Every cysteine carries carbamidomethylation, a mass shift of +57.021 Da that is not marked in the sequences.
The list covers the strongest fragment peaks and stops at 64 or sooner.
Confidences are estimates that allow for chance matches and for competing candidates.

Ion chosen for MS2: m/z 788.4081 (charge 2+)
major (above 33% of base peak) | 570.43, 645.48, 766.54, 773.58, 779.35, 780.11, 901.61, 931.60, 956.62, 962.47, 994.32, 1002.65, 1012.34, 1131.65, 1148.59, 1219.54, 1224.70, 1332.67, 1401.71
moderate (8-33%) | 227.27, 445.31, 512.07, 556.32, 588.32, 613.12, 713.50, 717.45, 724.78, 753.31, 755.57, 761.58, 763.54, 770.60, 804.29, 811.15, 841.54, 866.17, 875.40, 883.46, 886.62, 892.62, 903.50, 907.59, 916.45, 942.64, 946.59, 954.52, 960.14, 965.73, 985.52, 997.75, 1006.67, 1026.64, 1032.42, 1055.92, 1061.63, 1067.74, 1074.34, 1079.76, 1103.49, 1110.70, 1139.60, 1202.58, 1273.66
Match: SRLASVSTEAEAAQR
ID confidence: near certain
Formula: C63H110N22O25
Theoretical neutral mass: 1574.8012 Da
Error: +0.3 ppm
Matched intensity: 36%
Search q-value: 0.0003
Protein match: Microtubule-associated protein (MAP2, A0A6J0SJ26)
Taxon: Pogona vitticeps
Order not fixed by the main ion series: S1-R2, T8-E9
What each peak is: b_2-NH3 at 227.27, y_4 at 445.31, y_5-H2O at 556.32, y_6 at 645.48, prec-H2O^2+ at 779.35, y_8 at 875.40, a_9 at 903.50, b_9 at 931.60, y_9 at 962.47, b_10-NH3 at 985.52, b_10 at 1002.65, y_10 at 1061.63, b_11 at 1131.65, y_11 at 1148.59, b_12 at 1202.58, y_12 at 1219.54, b_13 at 1273.66, y_13 at 1332.67, b_14 at 1401.71

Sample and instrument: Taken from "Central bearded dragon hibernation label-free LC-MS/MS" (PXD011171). The sample originates from Pogona vitticeps. Digestion protease: trypsin. Spectra from Orbitrap Fusion Lumos. Fragments were measured at unit resolution, so match them within 0.5 m/z.